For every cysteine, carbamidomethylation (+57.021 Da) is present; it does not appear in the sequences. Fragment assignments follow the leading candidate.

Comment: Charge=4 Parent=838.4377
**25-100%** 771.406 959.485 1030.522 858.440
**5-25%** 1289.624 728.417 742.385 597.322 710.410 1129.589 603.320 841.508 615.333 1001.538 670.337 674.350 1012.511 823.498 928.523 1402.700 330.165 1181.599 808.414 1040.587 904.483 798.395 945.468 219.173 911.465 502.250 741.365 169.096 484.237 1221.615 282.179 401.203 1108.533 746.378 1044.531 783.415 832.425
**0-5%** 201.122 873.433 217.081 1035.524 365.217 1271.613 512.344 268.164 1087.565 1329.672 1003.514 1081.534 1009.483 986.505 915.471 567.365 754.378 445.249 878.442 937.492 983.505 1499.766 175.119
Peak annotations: 175.119: y1 +R; 445.249: y4 +AQA; 603.320: y6 +GT; 674.350: y7 +A; 771.406: y8 +P; 858.440: y9 +S; 959.485: y10 +T; 1030.522: y11 +A; 1129.589: y12 +V; 1289.624: y13 +C; 1402.700: y14 +L; 217.081: b2 +TD; 330.165: b3 +I; 401.203: b4 +A; 502.250: b5 +T; 615.333: b6 +L; 728.417: b7 +L; 841.508: b8 +I; 754.378: y8-17; 1012.511: y11-18; 1271.613: y13-18; 484.237: b5-18; 597.322: b6-18; 710.410: b7-18; 823.498: b8-18; 169.096: int(PA); 282.179: int(IPA)
Peptide: TDIATLLIPAITTADAGFYLCVATSPAGTAQAR
Match probability: 0.99
Alternatives: none
Modified residues: only the fixed ones
Formula: C148H240N38O48S
Theoretical neutral mass: 3349.7228 Da
Precursor error: -0.3 ppm
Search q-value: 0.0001
Protein: Basement membrane-specific heparan sulfate proteoglycan core protein (HSPG2, P98160)
Location: 2005-2037
Species: Homo sapiens
Order not fixed by the main ion series: T1-D2, P9-Y19, G28-T29, A30-A32

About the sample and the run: Material from Homo sapiens was analysed. Experimental condition: material: kidney glomeruli (laser-microdissected, FFPE biopsy); clinical group: membranous nephropathy. enzyme=trypsin. The spectra were recorded on Q Exactive.